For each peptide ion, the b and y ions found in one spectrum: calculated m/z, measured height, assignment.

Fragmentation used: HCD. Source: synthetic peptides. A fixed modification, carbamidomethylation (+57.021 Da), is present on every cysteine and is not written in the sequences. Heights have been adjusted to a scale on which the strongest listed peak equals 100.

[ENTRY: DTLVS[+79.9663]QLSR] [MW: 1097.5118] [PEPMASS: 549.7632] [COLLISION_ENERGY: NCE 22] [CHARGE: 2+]
175.119, 5 y1;
217.082, 17 b2;
330.166, 42 b3;
429.234, 32 b4;
441.726, 15 y7²⁺;
670.292, 100 y5;
769.360, 46 y6;
882.444, 14 y7

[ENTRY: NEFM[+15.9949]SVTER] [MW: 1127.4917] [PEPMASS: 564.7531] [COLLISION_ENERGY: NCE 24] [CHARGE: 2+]
175.119, 5 y1;
244.093, 56 b2;
304.162, 7 y2;
369.676, 4 y6²⁺;
391.161, 23 b3;
405.209, 32 y3;
443.210, 38 y7²⁺;
504.278, 10 y4;
507.732, 4 y8²⁺;
538.197, 10 b4;
591.310, 50 y5;
625.229, 2 b5;
724.297, 2 b6;
738.345, 48 y6;
885.413, 100 y7;
1014.456, 2 y8

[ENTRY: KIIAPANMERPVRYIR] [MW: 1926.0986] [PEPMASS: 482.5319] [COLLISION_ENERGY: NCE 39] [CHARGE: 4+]
175.119, 38 y1;
242.186, 4 b2;
288.203, 9 y2;
320.535, 1 y7³⁺;
355.270, 2 b3;
402.248, 7 y6²⁺;
426.307, 2 b4;
451.266, 5 y3;
468.922, 3 y11³⁺;
480.299, 8 y7²⁺;
501.273, 100 y12³⁺;
524.952, 41 y13³⁺;
562.647, 7 y14³⁺;
600.342, 2 y15³⁺;
610.340, 4 y9²⁺;
667.362, 7 y10²⁺;
702.880, 12 y11²⁺;
751.406, 39 y12²⁺;
786.925, 23 y13²⁺;
803.489, 3 y6;
843.467, 5 y14²⁺

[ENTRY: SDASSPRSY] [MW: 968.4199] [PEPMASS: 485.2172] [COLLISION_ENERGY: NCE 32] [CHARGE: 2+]
182.081, 3 y1;
203.066, 75 b2;
261.637, 3 y4²⁺;
269.113, 1 y2;
274.103, 18 b3;
305.153, 3 y5²⁺;
361.135, 3 b4;
425.214, 4 y3;
522.267, 65 y4;
609.299, 67 y5;
696.331, 100 y6;
767.368, 83 y7;
882.395, 9 y8